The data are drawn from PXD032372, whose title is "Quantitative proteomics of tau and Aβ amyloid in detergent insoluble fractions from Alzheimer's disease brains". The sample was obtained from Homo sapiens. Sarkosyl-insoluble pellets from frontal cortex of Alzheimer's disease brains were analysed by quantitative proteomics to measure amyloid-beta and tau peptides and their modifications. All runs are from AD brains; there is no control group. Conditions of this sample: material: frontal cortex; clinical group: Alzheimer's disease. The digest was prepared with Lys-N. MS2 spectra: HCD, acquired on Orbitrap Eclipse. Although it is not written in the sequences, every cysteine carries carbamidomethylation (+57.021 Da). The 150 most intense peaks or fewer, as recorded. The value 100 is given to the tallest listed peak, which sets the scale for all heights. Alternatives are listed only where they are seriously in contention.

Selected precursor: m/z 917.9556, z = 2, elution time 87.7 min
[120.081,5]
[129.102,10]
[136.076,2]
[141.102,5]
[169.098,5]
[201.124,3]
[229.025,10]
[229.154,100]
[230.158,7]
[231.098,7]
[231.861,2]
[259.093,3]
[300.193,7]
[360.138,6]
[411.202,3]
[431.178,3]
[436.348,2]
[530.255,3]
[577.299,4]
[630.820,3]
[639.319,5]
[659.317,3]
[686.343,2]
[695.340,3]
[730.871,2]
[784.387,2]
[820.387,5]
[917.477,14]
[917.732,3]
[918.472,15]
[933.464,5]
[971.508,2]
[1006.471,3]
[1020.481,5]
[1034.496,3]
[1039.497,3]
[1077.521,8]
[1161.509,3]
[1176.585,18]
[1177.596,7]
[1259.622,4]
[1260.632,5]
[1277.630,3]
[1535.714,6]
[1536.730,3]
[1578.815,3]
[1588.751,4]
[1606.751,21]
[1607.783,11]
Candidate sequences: {"KVFSN[Deamidated]GADLSGVTEEAPL": 0.95}
Chemical formula: C80H127N19O30
Monoisotopic mass: 1833.8996 Da
Mass error: -1.6 ppm
Intensity explained: 70%
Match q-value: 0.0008
Protein: Alpha-1-antitrypsin (SERPINA1, P01009)
Taxon: Homo sapiens
Observed mass: 1833.897 Da
Order not shown by the fragments: K1-N5, G6-D8, S10-G11, P17-L18
Ions assigned: 229.15 = y(2) +PL, 300.19 = y(3) +A, 659.32 = y(6) +TEE, 577.30 = b(5), 820.39 = b(8) +GAD, 933.46 = b(9) +L, 1077.52 = b(11) +SG, 1176.59 = b(12) +V, 1277.63 = b(13) +T, 639.32 = b(13)^2, 1535.71 = b(15) +EE, 1606.75 = b(16) +A, 530.26 = b(11)-H2O^2, 1259.62 = b(13)-H2O, 1588.75 = b(16)-H2O, 141.10 = internal AP-CO, 169.10 = internal AP, 201.12 = internal LS, 231.10 = internal TE, 259.09 = internal EE, 360.14 = internal TEE, 431.18 = internal TEEA, 120.08 = imm(F), 230.16 = y(2)+i, 1177.60 = b(12)+i, 1260.63 = b(13)-H2O+i, 1536.73 = b(15)+i